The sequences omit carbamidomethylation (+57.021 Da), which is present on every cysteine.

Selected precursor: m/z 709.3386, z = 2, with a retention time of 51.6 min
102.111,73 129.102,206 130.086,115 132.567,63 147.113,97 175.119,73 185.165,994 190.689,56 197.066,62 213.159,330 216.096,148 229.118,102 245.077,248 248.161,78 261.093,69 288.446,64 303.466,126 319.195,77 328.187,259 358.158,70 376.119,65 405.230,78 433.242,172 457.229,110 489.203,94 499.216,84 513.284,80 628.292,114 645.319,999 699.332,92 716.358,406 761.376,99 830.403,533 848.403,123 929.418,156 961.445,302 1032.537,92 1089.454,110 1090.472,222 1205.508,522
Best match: VLDEMNAPDNATK
Match confidence: confident
Modifications: none | Bond coverage: 10 of 12 | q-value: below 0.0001 | Protein's organism: Bacillus atrophaeus | Observed mass: 1416.663 Da
Peak annotations: 147.113: y1, 248.161: y2, 319.195: y3, 433.242: y4, 645.319: y6, 716.358: y7, 830.403: y8, 961.445: y9, 1090.472: y10, 1205.508: y11, 213.159: b2, 328.187: b3, 457.229: b4, 129.102: y1-H2O, 130.086: y1-NH3, 628.292: y6-NH3, 699.332: y7-NH3, 185.165: a2, 229.118: int(LD), 245.077: int(DE), 358.158: int(LDE), 376.119: int(DEM), 489.203: int(LDEM), 499.216: int(PDNAT)

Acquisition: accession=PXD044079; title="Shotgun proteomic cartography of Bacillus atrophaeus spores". Biological source: Bacillus atrophaeus ATCC 9372. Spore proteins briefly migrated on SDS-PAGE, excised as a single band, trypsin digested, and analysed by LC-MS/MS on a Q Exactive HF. Conditions of this sample: strain: ATCC 9372; material: spores; extract: SDS-PAGE single band, trypsin digest. The protein sample was treated with trypsin for digestion. The peptides were measured on Q Exactive HF.